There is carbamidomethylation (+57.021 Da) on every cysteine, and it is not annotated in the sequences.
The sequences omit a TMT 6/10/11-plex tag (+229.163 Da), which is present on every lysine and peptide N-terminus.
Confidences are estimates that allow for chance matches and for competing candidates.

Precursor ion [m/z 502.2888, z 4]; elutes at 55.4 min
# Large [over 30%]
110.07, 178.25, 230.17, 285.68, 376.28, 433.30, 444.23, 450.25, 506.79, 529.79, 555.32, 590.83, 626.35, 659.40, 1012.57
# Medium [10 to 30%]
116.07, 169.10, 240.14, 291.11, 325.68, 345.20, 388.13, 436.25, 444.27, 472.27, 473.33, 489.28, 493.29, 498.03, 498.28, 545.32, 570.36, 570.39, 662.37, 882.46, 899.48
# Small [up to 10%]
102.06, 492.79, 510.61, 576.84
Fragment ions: 376.28 (y1 +K), 433.30 (y2 +G), 570.36 (y3 +H), 285.68 (y3++), 899.48 (b6), 450.25 (b6++), 1012.57 (b7 +I), 506.79 (b7++), 555.32 (b8++ +P), 590.83 (b9++ +A), 626.35 (b10++ +A), 489.28 (y8-NH3++), 882.46 (b6-NH3), 498.03 (prec-NH3++++), 169.10 (internal PA), 240.14 (internal PAA), 102.06 (immonium E), 110.07 (immonium H), 230.17 (tag ion), 498.28 (prec-NH3++++ isotope)
Matches:
#1 ARPSEEIPAAANHGK	firm, 99%
Calculated monoisotopic mass: 2005.1111 Da | Precursor mass error: +7.5 ppm | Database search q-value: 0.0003 | From protein: Polymer-forming cytoskeletal protein (Dhaf_4436, B8FVN9) | Protein's organism: Desulfitobacterium hafniense | Specificity: one end was not made by the enzyme

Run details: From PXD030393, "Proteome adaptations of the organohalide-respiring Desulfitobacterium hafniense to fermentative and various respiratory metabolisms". Taxon: Desulfitobacterium hafniense DCB-2. Conditions of this sample: strain: DCB-2; material: cells; extract: OFF-Gel peptide fraction; fraction: 09. The proteins were cleaved with trypsin. Peptides were fragmented with HCD and the spectra were recorded on Orbitrap Fusion Lumos.